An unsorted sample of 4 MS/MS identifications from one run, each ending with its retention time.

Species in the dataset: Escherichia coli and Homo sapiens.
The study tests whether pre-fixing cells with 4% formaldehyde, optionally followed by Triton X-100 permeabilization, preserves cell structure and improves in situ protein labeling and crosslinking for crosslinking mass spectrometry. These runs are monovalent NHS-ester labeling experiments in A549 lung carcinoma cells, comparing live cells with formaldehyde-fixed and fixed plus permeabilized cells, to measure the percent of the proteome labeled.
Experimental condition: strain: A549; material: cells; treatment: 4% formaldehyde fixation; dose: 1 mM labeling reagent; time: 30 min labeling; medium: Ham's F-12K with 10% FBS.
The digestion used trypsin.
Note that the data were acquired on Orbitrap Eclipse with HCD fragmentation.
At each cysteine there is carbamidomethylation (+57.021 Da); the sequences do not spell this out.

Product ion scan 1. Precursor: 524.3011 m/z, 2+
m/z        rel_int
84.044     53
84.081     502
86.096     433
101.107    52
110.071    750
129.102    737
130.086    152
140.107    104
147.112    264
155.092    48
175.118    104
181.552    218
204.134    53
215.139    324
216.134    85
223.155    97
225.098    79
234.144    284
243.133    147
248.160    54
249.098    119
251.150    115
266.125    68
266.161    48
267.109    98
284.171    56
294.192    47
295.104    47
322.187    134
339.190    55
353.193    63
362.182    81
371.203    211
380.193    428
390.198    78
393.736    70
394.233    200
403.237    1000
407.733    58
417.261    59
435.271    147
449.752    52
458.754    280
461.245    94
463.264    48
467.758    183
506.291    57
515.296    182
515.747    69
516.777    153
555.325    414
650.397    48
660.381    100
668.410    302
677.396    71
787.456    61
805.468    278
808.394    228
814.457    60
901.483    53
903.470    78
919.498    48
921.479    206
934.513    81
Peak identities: y1 at 147.112, y2 at 234.144, y3 at 371.203, y4 at 555.325, y5 at 668.410, y6 at 805.468, y6++ at 403.237, y7 at 934.513, y7++ at 467.758, b2 at 243.133, b3 at 380.193, b5 at 677.396, b6 at 814.457, b6++ at 407.733, b7 at 901.483, y1-H2O at 129.102, y1-NH3 at 130.086, y2-H2O at 216.134, y3-H2O at 353.193, y5-H2O at 650.397, y6-H2O at 787.456, y6-H2O++ at 394.233, y7-H2O++ at 458.754, b3-H2O at 362.182, a2 at 215.139, prec-H2O++ at 515.296, internal-HI-CO at 223.155, internal-HS at 225.098, internal-EH-H2O at 249.098, internal-HI at 251.150, internal-EH at 267.109, internal-K[+56.0262]H-CO at 294.192, internal-K[+56.0262]H at 322.187, internal-HIK[+56.0262] at 435.271, E-H2O immonium at 84.044, K-NH3 immonium at 84.081, L/I immonium at 86.096, K immonium at 101.107, H immonium at 110.071
Sequences that fit:
- IEHIK[+56.0262]HSK 0.90
Recorded at 8.0 min

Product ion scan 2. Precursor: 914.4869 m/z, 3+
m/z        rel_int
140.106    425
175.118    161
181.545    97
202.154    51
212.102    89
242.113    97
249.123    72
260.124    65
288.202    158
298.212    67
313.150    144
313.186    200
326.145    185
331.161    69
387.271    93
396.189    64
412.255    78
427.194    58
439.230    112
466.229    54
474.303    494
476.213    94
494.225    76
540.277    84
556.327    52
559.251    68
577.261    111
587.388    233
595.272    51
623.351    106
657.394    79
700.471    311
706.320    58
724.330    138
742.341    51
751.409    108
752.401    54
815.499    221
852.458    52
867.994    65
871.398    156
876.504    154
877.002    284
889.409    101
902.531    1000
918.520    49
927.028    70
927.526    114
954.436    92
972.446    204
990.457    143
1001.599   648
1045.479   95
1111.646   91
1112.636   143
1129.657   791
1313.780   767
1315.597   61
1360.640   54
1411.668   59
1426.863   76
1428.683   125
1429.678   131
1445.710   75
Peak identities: y1 at 175.118, y2 at 288.202, y3 at 387.271, y4 at 474.303, y5 at 587.388, y6 at 700.471, y7 at 815.499, y8 at 902.531, y9 at 1001.599, y10 at 1129.657, y11 at 1313.780, y11++ at 657.394, y12 at 1426.863, y15++ at 876.504, y16++ at 927.028, b3 at 260.124, b4 at 331.161, b5 at 494.225, b6 at 595.272, b7 at 742.341, b8 at 889.409, b9 at 990.457, b12 at 1315.597, b13 at 1428.683, y10-H2O at 1111.646, y10-NH3 at 1112.636, y10-H2O++ at 556.327, y15-NH3++ at 867.994, y16-NH3++ at 918.520, b3-H2O at 242.113, b4-H2O at 313.150, b5-H2O at 476.213, b6-H2O at 577.261, b7-H2O at 724.330, b8-H2O at 871.398, b9-H2O at 972.446, a5 at 466.229, internal-PN at 212.102, internal-TF at 249.123, internal-IK[+56.0262] at 298.212, internal-K[+56.0262]Q at 313.186, internal-PNN at 326.145, internal-TFF at 396.189, internal-NIK[+56.0262] at 412.255, internal-TPNN at 427.194, internal-PNNI at 439.230, internal-YTFF at 559.251, internal-PNNIK[+56.0262] at 623.351, internal-PNNIK[+56.0262]Q at 751.409, y15++ iso1 at 877.002, y16++ iso1 at 927.526, b13 iso1 at 1429.678
Sequences that fit:
- TGTAYTFFTPNNIK[+56.0262]QVSDLISVLR 0.90
Recorded at 209.8 min

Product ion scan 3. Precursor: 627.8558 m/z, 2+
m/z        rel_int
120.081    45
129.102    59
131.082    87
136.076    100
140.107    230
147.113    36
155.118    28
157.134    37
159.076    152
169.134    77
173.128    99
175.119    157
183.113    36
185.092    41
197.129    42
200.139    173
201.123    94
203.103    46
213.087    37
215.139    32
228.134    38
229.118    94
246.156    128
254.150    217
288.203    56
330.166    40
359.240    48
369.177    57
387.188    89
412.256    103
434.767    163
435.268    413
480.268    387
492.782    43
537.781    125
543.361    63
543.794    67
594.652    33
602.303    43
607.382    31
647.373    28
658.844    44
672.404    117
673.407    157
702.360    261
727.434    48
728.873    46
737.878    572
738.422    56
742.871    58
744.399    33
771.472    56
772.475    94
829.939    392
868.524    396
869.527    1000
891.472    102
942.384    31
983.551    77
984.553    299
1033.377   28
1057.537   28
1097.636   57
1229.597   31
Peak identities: y1 at 175.119, y2 at 288.203, y3 at 359.240, y4 at 543.361, y5 at 672.404, y6 at 771.472, y7 at 868.524, y7++ at 434.767, y8 at 983.551, b2 at 159.076, b4 at 387.188, b3-H2O at 254.150, b4-H2O at 369.177, a2 at 131.082, internal-TLD at 330.166
Sequences that fit:
- GTLDPVEK[+56.0262]ALR 0.90
Recorded at 105.1 min

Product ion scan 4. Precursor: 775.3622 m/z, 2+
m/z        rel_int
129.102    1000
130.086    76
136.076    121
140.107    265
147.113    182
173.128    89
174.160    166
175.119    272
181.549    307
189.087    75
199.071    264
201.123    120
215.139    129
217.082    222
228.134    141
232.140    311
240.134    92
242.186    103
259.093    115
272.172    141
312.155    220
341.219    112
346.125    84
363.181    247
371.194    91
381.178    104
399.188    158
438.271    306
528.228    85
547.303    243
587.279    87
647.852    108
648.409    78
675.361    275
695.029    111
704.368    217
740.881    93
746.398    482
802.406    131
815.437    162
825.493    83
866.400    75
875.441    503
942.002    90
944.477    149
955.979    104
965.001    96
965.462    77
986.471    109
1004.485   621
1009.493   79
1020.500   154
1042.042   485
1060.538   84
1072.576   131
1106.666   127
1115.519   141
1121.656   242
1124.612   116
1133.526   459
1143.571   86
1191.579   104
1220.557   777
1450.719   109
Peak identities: y1 at 175.119, y2 at 232.140, y3 at 363.181, y4 at 547.303, y5 at 675.361, y6 at 746.398, y7 at 875.441, y8 at 1004.485, y9 at 1133.526, y10 at 1220.557, b2 at 217.082, y8-H2O at 986.471, y9-H2O at 1115.519, b2-H2O at 199.071, b3-H2O at 312.155, b4-H2O at 399.188, b5-H2O at 528.228, a2 at 189.087, internal-SL-CO at 173.128, internal-SL at 201.123, internal-EE at 259.093, internal-SEE at 346.125
Sequences that fit:
- ESLSEEEAQK[+56.0262]MGR 0.90
Recorded at 80.0 min